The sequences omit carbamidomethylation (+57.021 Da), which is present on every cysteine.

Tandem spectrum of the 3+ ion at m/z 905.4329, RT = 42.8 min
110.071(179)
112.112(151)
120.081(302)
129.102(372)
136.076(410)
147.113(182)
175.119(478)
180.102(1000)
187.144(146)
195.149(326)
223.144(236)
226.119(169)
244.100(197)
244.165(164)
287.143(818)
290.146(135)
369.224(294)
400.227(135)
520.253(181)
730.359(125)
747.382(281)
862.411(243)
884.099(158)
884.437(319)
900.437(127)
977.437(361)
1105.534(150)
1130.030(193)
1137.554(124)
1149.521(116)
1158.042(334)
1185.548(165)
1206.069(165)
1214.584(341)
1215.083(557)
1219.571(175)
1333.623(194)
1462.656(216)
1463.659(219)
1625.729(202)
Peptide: [Acetyl]-IMLGGSFVNKYENNKDDNIMVDR
Certainty: highly likely
Chemical formula: C116H184N32O39S2 | Monoisotopic mass: 2713.2840 Da | Error: -2.6 ppm | Order not shown by the fragments: I1-M2, G4-K10, N18-I19, M20-V21
Explained peaks: 175.119 [y1]; 290.146 [y2]; 520.253 [y4]; 747.382 [y6]; 862.411 [y7]; 977.437 [y8]; 1105.534 [y9]; 1219.571 [y10]; 1333.623 [y11]; 1462.656 [y12]; 1625.729 [y13]; 1158.042 [y20++]; 1214.584 [y21++]; 287.143 [b2]; 400.227 [b3]; 1149.521 [y20-NH3++]; 1206.069 [y21-NH3++]; 730.359 [b7-H2O]; 120.081 [Imm-F]; 136.076 [Imm-Y]; 1215.083 [y21++ isotope]; 1463.659 [y12 isotope]

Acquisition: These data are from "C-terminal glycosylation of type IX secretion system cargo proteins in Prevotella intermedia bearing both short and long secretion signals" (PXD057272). Sample from Prevotella intermedia ATCC 25611 = DSM 20706. Proteolytic enzyme: trypsin. Measured on Orbitrap Fusion Lumos.